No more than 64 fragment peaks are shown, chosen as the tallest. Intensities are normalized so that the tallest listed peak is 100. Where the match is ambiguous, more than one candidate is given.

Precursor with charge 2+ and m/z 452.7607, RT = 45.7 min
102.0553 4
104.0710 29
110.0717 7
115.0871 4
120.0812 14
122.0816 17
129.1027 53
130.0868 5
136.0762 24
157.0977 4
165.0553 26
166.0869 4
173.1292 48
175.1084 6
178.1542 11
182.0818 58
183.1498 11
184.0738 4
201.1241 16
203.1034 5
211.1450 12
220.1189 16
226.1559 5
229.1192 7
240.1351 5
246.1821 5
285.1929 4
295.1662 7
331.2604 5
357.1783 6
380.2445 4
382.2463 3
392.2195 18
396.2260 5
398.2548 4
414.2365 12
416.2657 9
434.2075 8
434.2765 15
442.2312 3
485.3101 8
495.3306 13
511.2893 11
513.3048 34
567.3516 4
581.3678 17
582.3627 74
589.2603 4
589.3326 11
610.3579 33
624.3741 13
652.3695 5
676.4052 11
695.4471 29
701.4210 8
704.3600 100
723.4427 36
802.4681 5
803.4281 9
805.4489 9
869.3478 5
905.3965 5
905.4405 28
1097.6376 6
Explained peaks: 182.0818: y1; 295.1662: y2; 392.2195: y3; 676.4052: y6; 805.4489: y7; 229.1192: b2; 414.2365: b4; 513.3048: b5; 610.3579: b6; 723.4427: b7; 396.2260: b4-H2O; 201.1241: a2; 485.3101: a5; 582.3627: a6; 695.4471: a7; 285.1929: internal KGV; 382.2463: internal KGVP; 102.0553: imm E; 136.0762: imm Y
What it could be: {"VEKGVPLY": "high, 99%"}
Elemental formula: C43H69N9O12; Monoisotopic mass: 903.5066 Da; Precursor mass error: +0.3 ppm; Backbone bonds with an ion: 6 of 7; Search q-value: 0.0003; Source protein: Alpha-enolase (ENO1, P06733); Location: 124-131; Order not fixed by the main ion series: K3-G4

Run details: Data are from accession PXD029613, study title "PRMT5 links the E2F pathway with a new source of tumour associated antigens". The sample comes from Homo sapiens. The sample: strain: HCT116; material: colon cancer cells. Proteolytic digestion was not part of the sample preparation. MS used: Orbitrap Fusion Lumos.